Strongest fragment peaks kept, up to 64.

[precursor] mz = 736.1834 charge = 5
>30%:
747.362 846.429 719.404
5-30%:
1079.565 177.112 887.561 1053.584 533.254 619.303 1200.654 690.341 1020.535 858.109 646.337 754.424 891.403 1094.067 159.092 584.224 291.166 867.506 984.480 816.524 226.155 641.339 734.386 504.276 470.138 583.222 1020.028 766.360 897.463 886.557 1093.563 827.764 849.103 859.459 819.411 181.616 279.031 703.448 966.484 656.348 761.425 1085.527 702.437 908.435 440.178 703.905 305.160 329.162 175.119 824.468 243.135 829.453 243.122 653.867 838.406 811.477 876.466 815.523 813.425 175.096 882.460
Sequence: AAWKAQYFIKVVELFDEFPKC[+57.0215]FIVGADNVGSK
Confidence in the match: strong
Mods: carbamidomethylation on C21 | Elemental formula: C174H258N40O46S | Theoretical neutral mass: 3675.8800 Da | Precursor mass error: +0.2 ppm | Matched intensity: 44% | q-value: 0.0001 | Organism: Drosophila melanogaster | Measured neutral mass: 3675.881 Da | Order taken from the database: A1-W3, K4-Q6, K10-V11, V12-L14, F15-E17, P19-I23, N28-V29, G30-K32
Peak identities: 747.36 = y8; 846.43 = y9; 1079.57 = b9; 533.25 = FPKC[+57.0215] internal; 619.30 = y6; 690.34 = y7; 1020.54 = b17(2+)+i; 646.34 = PKC[+57.0215]FI internal; 1094.07 = b18(2+)+i; 159.09 = imm W; 291.17 = y3; 504.28 = y5; 1020.03 = b17(2+); 1093.56 = b18(2+); 819.41 = b7; 966.48 = b8; 656.35 = b6; 329.16 = b3; 824.47 = b14(2+); 653.87 = b11(2+)

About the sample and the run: Sample source (organism): Drosophila melanogaster. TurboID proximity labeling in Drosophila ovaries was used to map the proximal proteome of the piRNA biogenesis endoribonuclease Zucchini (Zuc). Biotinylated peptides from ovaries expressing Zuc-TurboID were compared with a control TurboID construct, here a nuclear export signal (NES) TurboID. Recorded for this sample: material: ovary; genotype: transgenic Zucchini-TurboID; treatment: bait: Zucchini-TurboID; extract: streptavidin-enriched biotinylated peptides. The protein sample was treated with trypsin for digestion. Instrument used: Orbitrap Eclipse. Fragmentation used: HCD.